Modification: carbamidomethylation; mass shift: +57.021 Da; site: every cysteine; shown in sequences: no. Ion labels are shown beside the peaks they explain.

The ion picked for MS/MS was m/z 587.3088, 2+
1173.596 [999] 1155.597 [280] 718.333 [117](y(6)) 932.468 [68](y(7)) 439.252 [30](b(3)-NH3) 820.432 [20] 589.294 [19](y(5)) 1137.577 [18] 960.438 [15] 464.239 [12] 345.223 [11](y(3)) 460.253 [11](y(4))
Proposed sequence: QLK[hydroxyisobutyryl]EEDGLR
Posterior probability: 0.90
Mods: hydroxyisobutyrylation on K3
Theoretical neutral mass: 1172.6037 Da
Mass error: -0.6 ppm
Share of listed intensity explained: 16%
Cleavages seen: 5 of 8
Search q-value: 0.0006
Protein: Vesicle-associated membrane protein-associated protein B (Vapb, Q9QY76)
Organism: Mus musculus
Measured neutral mass: 1172.603 Da
Order not fixed by the main ion series: Q1-L2, G7-R9

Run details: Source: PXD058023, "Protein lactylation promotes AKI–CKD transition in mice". The sample was sourced from Mus musculus. enzyme=trypsin. The instrument in this experiment was timsTOF Pro. Where isotope peaks gave a fragment's charge, it was converted to its singly charged m/z.